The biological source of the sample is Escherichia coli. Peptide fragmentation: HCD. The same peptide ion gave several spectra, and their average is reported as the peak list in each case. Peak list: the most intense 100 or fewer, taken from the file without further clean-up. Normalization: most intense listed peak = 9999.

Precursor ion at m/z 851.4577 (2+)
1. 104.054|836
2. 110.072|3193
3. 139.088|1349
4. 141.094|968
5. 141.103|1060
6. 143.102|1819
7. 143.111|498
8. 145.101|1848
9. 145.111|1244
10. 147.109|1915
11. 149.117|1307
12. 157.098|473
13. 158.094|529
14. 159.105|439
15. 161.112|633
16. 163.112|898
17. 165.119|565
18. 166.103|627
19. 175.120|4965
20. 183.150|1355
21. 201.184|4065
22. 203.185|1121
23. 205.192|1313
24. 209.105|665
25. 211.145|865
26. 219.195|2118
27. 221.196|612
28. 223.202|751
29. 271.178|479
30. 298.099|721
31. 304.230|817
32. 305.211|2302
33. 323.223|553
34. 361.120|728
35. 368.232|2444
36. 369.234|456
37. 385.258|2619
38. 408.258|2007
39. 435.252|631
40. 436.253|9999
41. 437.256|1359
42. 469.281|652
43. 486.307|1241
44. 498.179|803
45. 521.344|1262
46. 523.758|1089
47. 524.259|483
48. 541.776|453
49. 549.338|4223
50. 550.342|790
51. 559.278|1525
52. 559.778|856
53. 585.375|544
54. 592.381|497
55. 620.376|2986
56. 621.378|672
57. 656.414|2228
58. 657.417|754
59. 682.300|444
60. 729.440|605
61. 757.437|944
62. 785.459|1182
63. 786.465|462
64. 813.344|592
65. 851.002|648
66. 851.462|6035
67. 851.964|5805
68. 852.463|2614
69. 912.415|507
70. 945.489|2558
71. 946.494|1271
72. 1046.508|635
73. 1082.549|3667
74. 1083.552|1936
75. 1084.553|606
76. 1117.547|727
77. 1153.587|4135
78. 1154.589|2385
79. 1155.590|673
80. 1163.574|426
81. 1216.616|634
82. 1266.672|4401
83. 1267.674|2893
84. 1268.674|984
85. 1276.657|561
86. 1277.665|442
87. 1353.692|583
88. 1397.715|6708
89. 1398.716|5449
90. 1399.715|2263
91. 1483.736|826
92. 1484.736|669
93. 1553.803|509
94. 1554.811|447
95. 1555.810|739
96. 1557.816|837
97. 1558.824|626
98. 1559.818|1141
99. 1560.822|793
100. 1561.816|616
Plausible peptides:
1. (itraq8)-MLAHC(cam)EAVTPIR, confident, 99%
Chemical formula: C66[13C]7H124N21[15N]O20S2
Intensity explained: 66%
Bonds covered: 10 of 11
Stretches of unproven order: P10-I11
Assigned peaks:
436.253 → b1
851.462 → p^2+
851.964 → p^2+ iso1
175.120 → y1
1266.672 → y11
549.338 → b2
1153.587 → y10
1082.549 → y9
110.072 → imm. H
620.376 → b3
1267.674 → y11 iso1
385.258 → y3
852.463 → p^2+ iso2
945.489 → y8
368.232 → y3-17
1154.589 → y10 iso1
305.211 → tag ion
656.414 → y6
408.258 → a1
1083.552 → y9 iso1
559.278 → b7^2+
437.256 → b1 iso1
183.150 → PI-28 internal
946.494 → y8 iso1
521.344 → a2
486.307 → y4
785.459 → y7
523.758 → b6^2+
1268.674 → y11 iso2
757.437 → b4
211.145 → PI internal
559.778 → b7^2+ iso1
104.054 → imm. M
498.179 → AHC(cam)E internal
550.342 → b2 iso1
657.417 → y6 iso1
361.120 → C(cam)EA internal
1117.547 → b7
298.099 → HC(cam) internal
1155.590 → y10 iso2
621.378 → b3 iso1
209.105 → AH internal
469.281 → y4-17
1046.508 → b6
1216.616 → b8
1084.553 → y9 iso2
729.440 → a4
585.375 → y5
158.094 → y1-17
592.381 → a3
524.259 → b6^2+ iso1
271.178 → y2-17
786.465 → y7 iso1
369.234 → y3-17 iso1
541.776 → y9^2+